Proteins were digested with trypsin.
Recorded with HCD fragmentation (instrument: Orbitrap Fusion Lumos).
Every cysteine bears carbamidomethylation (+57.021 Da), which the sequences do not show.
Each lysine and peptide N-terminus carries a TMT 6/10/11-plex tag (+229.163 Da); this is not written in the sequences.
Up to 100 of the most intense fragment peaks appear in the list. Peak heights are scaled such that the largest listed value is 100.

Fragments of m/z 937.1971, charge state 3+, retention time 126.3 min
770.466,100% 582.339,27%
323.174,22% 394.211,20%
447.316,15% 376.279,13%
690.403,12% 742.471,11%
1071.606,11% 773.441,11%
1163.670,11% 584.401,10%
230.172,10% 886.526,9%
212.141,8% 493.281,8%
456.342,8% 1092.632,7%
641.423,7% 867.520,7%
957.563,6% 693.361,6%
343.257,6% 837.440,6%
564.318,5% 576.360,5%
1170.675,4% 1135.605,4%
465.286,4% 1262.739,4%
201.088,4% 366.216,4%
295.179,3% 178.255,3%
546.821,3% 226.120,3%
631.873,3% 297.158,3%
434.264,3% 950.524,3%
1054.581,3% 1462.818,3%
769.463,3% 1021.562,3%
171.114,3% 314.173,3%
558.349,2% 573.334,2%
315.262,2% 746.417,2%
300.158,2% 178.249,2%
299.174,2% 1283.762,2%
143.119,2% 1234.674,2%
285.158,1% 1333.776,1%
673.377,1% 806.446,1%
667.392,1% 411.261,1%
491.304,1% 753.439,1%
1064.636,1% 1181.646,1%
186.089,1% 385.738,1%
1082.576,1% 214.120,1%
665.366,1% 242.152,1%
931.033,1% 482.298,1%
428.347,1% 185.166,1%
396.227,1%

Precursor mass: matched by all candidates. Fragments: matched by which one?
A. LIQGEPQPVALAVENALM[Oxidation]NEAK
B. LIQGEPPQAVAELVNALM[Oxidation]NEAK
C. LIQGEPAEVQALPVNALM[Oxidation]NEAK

Select B (LIQGEPPQAVAELVNALM[Oxidation]NEAK). The b and y ions that match come to 16 for A, 20 for B and 15 for C.

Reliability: almost certain, 99%
Annotation: internal AV-CO 143.119 | internal AV 171.114 | internal QG 186.089 | internal AE 201.088 | internal VN 214.120 | internal PQ 226.120 | intact tag 230.172 | internal IQ 242.152 | internal VNA 285.158 | internal PQA 297.158 | internal IQG 299.174 | internal VAE 300.158 | internal AEL 314.173 | a1 315.262 | internal PPQ 323.174 | b1 343.257 | y1 376.279 | internal PPQA 394.211 | internal PQAV 396.227 | a2 428.347 | y2 447.316 | b2 456.342 | internal PPQAV 493.281 | y3-H2O 558.349 | internal PPQAVA 564.318 | y3 576.360 | b3 584.401 | b4 641.423 | y4-NH3 673.377 | y4 690.403 | a5 742.471 | b5-NH3 753.439 | b5 770.466 | y5-CH4SO 773.441 | y5 837.440 | b6 867.520 | y6-CH4SO 886.526 | y6 950.524 | y7-CH4SO 957.563 | y7 1021.562 | a8 1064.636 | y8-CH4SO 1071.606 | b8 1092.632 | y8 1135.605 | b9 1163.670 | y9-CH4SO 1170.675 | y9 1234.674 | b10 1262.739 | y10-CH4SO 1283.762 | b11 1333.776 | b12 1462.818